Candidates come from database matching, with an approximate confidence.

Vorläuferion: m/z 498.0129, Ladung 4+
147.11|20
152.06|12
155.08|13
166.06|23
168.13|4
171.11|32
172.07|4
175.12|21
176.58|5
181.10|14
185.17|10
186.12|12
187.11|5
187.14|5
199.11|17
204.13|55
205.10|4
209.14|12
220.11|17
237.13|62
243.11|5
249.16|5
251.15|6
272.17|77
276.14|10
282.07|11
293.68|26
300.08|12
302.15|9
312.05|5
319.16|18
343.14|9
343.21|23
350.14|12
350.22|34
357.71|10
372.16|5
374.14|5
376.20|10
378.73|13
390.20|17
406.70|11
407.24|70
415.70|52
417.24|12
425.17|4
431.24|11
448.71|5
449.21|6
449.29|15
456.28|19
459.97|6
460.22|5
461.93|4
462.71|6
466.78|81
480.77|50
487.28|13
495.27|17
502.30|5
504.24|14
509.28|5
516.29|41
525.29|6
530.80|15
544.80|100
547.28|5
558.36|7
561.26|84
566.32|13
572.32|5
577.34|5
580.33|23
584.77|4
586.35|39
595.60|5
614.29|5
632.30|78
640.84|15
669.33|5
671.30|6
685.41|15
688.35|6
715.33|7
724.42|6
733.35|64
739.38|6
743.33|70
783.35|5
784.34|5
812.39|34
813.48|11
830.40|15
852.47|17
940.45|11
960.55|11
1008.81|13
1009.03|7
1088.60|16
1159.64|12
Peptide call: VHLVHVAGFAGAPTAGNADGK
ID confidence: 99%
Other candidates: none
Mods: none
Elemental formula: C88H137N27O26
Precursor mass error: -0.2 ppm
Share of listed intensity explained: 63%
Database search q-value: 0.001
Source protein: Esterase lipase Family protein (CCNA_00388, A0A0H3C6Q2)
Protein positions: 67-87
Order taken from the database: V1-H2
Assignments:
147.11  y1
171.11  internal-VA
172.07  internal-GN
181.10  internal-PT-H2O
186.12  y2-H2O
187.11  y2-NH3
199.11  internal-PT
204.13  y2
205.10  internal-GF
209.14  a2
237.13  b2
243.11  internal-AGN
251.15  internal-HL
276.14  internal-AGF
293.68  b5++
319.16  y3
343.21  b6++
350.22  b3
378.73  b7++
390.20  y4
406.70  y9-H2O++
407.24  b8++
415.70  y9++
449.29  b4
480.77  b9++
487.28  internal-HLVH
504.24  y5
516.29  b10++
544.80  b11++
547.28  y18+++
561.26  y6
580.33  b12++
586.35  b5
614.29  y7-H2O
632.30  y7
685.41  b6
715.33  y8-H2O
733.35  y8
812.39  y9-H2O
813.48  b8
830.40  y9
940.45  y11-H2O
960.55  b9
1088.60  b11
1159.64  b12

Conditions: Organism(s): Caulobacter vibrioides NA1000. The sample: strain: NA1000; material: cells; genotype: wild type; time: exponential phase; medium: PYE; extract: SCX fraction, IMAC phosphopeptide enrichment. The protease used was trypsin. These are HCD spectra acquired on Q Exactive.